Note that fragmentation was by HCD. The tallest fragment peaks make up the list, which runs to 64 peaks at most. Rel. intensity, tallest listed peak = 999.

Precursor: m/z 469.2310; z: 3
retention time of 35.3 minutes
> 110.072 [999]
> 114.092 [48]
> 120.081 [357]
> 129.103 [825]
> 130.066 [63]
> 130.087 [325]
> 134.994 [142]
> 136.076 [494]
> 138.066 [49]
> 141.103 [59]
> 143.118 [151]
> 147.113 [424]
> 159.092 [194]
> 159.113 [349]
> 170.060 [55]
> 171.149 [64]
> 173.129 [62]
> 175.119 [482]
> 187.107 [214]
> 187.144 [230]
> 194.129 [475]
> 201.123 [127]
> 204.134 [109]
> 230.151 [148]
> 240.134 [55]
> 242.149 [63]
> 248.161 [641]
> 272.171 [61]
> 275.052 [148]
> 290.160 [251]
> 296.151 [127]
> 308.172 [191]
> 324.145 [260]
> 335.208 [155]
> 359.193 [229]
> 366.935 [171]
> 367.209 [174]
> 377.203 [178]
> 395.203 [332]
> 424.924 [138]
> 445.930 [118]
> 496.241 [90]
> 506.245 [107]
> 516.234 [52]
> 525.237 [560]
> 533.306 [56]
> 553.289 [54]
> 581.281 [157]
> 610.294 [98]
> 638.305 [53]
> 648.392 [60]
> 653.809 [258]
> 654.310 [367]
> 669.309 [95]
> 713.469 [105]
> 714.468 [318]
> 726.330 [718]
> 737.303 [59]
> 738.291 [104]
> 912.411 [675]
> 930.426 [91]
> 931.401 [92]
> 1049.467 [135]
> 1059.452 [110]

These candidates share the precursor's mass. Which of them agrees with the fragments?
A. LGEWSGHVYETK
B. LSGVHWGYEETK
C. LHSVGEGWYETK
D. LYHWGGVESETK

B = LSGVHWGYEETK. The b and y ion matches total 3 for A, 10 for B, 4 for C and 3 for D.

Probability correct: 0.99
Fragment ions:
mz,ion
110.072,immonium H
129.103,y1-H2O
130.087,y1-NH3
136.076,immonium Y
147.113,y1
159.092,immonium W
173.129,a2
201.123,b2
230.151,a3
240.134,b3-H2O
248.161,y2
296.151,int. HW-CO
324.145,int. HW
359.193,y3-H2O
377.203,y3
506.245,y4
516.234,y8-H2O^2+
525.237,y8^2+
669.309,y5
726.330,y6
912.411,y7
1049.467,y8